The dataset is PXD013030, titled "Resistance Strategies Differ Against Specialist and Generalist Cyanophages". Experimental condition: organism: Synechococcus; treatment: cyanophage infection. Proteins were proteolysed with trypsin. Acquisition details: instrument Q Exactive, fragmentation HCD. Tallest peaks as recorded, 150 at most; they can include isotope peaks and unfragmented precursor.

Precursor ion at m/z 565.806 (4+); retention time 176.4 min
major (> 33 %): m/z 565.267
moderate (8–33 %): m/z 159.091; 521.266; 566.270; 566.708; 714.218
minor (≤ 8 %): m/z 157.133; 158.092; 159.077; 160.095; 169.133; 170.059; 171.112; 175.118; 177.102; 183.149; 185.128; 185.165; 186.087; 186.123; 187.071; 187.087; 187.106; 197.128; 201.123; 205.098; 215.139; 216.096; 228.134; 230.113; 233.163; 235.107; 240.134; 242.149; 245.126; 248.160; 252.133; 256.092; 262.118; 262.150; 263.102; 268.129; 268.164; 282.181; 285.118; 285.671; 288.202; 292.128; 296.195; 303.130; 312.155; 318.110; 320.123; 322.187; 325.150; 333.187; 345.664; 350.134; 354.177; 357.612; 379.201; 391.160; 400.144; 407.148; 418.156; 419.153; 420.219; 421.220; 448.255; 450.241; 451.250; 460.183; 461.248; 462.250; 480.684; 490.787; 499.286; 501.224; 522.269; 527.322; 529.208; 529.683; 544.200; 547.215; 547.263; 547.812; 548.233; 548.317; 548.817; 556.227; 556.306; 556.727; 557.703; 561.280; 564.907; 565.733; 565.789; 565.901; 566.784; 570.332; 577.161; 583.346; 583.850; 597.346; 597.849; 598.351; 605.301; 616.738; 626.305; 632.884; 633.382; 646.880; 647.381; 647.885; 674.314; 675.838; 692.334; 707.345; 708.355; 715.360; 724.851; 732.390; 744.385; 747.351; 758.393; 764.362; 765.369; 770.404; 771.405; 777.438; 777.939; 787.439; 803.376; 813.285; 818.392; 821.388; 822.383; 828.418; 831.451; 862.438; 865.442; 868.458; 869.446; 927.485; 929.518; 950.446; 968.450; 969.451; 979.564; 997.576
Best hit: (+57.02)-KLIDQDKVPVVFGGWTSASR - tentative, 60%; alternatively K(+57.02)LIDQDKVPVVFGGWTSASR - doubtful, 30%
Explained peaks (top candidate):
175.118,y1+
262.150,y2+
333.187,y3+
420.219,y4+
521.266,y5+
707.345,y6+
354.177,y6++
764.362,y7+
821.388,y8+
968.450,y9+
186.123,b1+
527.322,b4+
770.404,b6+
499.286,b8++
547.812,b9++
597.346,b10++
646.880,b11++
777.438,b14++
158.092,y1-NH3+
245.126,y2-NH3+
252.133,y5-H2O++
345.664,y6-NH3++
803.376,y8-H2O+
950.446,y9-H2O+
282.181,b2-NH3+
979.564,b8-H2O+
262.118,int FGG
296.195,int VPV
159.091,Imm-W
160.095,Imm-W iso1
421.220,y4+ iso1
522.269,y5+ iso1
548.317,b9++ iso1
548.817,b9++ iso2
597.849,b10++ iso1
598.351,b10++ iso2
647.381,b11++ iso1
647.885,b11++ iso2
765.369,y7+ iso1
771.405,b6+ iso1
777.939,b14++ iso1
969.451,y9+ iso1